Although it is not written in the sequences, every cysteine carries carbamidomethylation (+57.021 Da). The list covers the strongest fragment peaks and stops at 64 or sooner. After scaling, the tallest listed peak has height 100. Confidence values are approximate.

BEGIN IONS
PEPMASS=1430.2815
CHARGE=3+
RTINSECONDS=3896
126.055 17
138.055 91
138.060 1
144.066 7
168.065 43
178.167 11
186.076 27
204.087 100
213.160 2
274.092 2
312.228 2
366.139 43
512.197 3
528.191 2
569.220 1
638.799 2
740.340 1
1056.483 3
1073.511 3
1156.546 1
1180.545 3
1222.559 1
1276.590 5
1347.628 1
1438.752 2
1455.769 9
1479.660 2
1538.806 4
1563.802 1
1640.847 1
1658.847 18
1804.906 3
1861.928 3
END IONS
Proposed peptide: VLVAPPSEEANTTK plus an N-glycan near 2832 Da; its composition is open, taking the precursor as the M+1 isotope peak
Chance of being right: 90%
Fragment assignments:
204.09	HexNAc
138.06	HexNAc fragment
366.14	HexHexNAc
168.07	HexNAc-2H2O
186.08	HexNAc-H2O
1658.85	Y1
1455.77	Y0
144.07	HexNAc fragment
1804.91	Y1+Fuc
1073.51	y10
1861.93	Y2
512.20	HexHexNAcFuc
1056.48	y10-NH3
312.23	b3
213.16	b2
528.19	Hex2HexNAc

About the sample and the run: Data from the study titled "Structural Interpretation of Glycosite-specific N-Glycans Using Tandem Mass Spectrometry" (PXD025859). The sample: organism: Mus musculus; material: brain; treatment: untreated; extract: C18 desalting, MAX then HILIC glycopeptide enrichment. Digestion enzyme: trypsin. Acquisition details: instrument Orbitrap Fusion Lumos, fragmentation HCD.